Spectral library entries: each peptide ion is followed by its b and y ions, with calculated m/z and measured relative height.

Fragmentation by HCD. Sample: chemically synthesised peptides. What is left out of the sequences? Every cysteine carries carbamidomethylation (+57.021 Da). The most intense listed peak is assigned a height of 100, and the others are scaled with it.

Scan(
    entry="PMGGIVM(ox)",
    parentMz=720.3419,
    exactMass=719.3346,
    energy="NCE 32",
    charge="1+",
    mz=np.array([166.0532,229.1005,265.1216,286.1220,343.1435,378.2057,435.2272,456.2275,492.2487,555.2960,623.2891]),
    abundance=np.array([26.00,20.00,50.00,17.00,83.01,3.00,3.00,100.00,6.00,35.01,4.00]),
    ann=["y(1)","b(2)","y(2)","b(3)","b(4)","y(3)","y(4)","b(5)","y(5)","b(6)","y(6)"]
)

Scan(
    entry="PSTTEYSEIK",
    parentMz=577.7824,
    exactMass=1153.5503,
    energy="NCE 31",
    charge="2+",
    mz=np.array([147.1128,185.0921,260.1969,286.1397,387.1874,389.2395,435.2162,476.2715,516.2300,639.3348,679.2933,766.3254,768.3774,869.4251,895.3680,970.4728,1008.4520,1057.5048]),
    abundance=np.array([33.01,54.00,36.01,10.00,4.00,6.00,3.00,17.00,10.00,32.01,6.00,2.00,27.00,46.00,10.00,79.98,3.00,100.00]),
    ann=["y(1)","b(2)","y(2)","b(3)","b(4)","y(3)","y(7)^2","y(4)","b(5)","y(5)","b(6)","b(7)","y(6)","y(7)","b(8)","y(8)","b(9)","y(9)"]
)

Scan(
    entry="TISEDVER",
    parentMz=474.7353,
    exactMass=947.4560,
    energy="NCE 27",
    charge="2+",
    mz=np.array([175.1190,215.1390,403.2299,518.2569,647.2995,734.3315,847.4156]),
    abundance=np.array([2.00,15.00,4.00,6.00,5.00,100.00,2.00]),
    ann=["y(1)","b(2)","y(3)","y(4)","y(5)","y(6)","y(7)"]
)

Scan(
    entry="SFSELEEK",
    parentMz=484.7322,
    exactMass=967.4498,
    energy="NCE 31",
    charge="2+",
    mz=np.array([147.1128,235.1077,276.1554,322.1397,405.1980,518.2820,647.3246,734.3567,881.4251]),
    abundance=np.array([6.00,23.00,18.99,2.00,9.00,20.00,9.00,100.00,3.00]),
    ann=["y(1)","b(2)","y(2)","b(3)","y(3)","y(4)","y(5)","y(6)","y(7)"]
)